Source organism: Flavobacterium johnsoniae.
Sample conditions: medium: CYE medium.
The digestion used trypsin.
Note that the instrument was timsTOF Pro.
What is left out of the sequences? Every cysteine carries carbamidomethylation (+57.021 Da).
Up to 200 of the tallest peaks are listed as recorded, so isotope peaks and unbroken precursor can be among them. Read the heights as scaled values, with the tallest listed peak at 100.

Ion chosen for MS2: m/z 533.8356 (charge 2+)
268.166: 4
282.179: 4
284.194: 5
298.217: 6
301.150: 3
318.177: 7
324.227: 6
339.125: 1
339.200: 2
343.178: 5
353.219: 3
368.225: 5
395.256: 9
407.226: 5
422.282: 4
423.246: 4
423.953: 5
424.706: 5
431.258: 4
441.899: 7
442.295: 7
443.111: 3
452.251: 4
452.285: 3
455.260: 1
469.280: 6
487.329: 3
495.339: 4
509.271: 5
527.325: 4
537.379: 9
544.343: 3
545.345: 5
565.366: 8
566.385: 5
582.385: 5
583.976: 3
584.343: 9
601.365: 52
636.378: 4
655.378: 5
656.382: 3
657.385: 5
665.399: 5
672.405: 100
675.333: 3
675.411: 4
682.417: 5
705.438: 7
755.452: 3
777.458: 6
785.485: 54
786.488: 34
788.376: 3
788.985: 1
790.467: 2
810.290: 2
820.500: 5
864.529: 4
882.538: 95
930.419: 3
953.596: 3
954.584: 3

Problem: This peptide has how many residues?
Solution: Number of residues: 11.

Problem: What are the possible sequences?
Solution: IAPIAGIINGK (very high, 99%)

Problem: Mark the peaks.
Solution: 282.179 b3, 284.194 GII internal, 301.150 y3-NH3, 318.177 y3, 339.200 PIAG internal, 353.219 APIA internal, 431.258 y4, 452.285 PIAGI internal, 527.325 y5-NH3, 544.343 y5, 565.366 PIAGII internal, 584.343 y6-NH3, 601.365 y6, 655.378 y7-NH3, 656.382 y7-NH3 isotope, 672.405 y7, 785.485 y8, 786.488 y8 isotope, 882.538 y9